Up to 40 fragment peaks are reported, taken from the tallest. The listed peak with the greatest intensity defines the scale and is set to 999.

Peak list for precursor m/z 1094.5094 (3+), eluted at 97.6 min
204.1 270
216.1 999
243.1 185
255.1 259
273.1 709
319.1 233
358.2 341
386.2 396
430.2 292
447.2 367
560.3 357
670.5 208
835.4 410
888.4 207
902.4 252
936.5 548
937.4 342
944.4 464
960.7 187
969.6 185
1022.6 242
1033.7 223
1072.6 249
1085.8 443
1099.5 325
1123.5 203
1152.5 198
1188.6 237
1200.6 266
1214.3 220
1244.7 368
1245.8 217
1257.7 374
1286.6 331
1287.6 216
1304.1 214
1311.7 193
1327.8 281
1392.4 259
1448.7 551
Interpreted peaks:
204.1: y2
319.1: y3
447.2: y4
560.3: y5
835.4: y7
936.5: y8
1099.5: y9
1200.6: y10
1257.7: y11
1022.6: y26+++
216.1: b2
273.1: b3
386.2: b4
430.2: y4-NH3
255.1: b3-H2O
888.4: b8-H2O
358.2: a4
First choice: NTGIIEMFMEKLQDEDEGTYTFQLQDGK as its M+1 isotope (uncertain); alternatively NTGIIEMFMEKLQ[+0.9840]DEDEGTYTFQLQDGK (outside chance)
A deamidated peptide is hard to tell from a heavier isotope of the unmodified one.
Source protein: Myomesin-1 (MYOM1, P52179)
Organism: Homo sapiens
Neutral mass: 3280.506 Da (M+1 peak)

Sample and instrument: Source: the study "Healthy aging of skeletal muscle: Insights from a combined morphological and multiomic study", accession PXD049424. The material is from Homo sapiens. Sample details: material: skeletal muscle biopsy; clinical group: healthy (no neuromuscular disorder); extract: whole tissue protein lysate, tryptic digest. Protein cleavage by trypsin. MS/MS on Orbitrap Fusion Lumos, fragmentation by HCD. Low-resolution MS/MS; allow 0.5 m/z on fragment masses.